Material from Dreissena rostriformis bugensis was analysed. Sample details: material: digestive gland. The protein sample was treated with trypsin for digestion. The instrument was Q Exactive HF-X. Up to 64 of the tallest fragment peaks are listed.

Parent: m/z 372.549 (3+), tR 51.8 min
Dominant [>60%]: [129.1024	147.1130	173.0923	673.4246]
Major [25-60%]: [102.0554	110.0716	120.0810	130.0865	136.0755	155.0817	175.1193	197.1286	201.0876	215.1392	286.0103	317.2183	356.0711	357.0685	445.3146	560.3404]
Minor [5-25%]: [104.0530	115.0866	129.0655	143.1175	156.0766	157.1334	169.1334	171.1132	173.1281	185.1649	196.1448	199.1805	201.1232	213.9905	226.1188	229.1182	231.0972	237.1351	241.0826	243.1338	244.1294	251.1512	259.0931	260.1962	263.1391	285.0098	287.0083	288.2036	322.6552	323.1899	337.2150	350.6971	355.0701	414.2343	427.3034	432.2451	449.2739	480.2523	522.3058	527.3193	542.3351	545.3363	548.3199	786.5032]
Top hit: AEEILDKGLK (99%)
Formula: C49H86N12O17
Monoisotopic mass: 1114.6234 Da
Cleavages seen: 8 of 9
Order taken from the database: A1-E2
Marked peaks: y1 = 147.1130; y2 = 260.1962; y3 = 317.2183; y4 = 445.3146; y5 = 560.3404; y6 = 673.4246; y6++ = 337.2150; y7 = 786.5032; b2 = 201.0876; y1-H2O = 129.1024; y1-NH3 = 130.0865; y4-H2O = 427.3034; y5-H2O = 542.3351; y8-H2O++ = 449.2739; a2 = 173.0923; LDKG internal = 414.2343; imm. E = 102.0554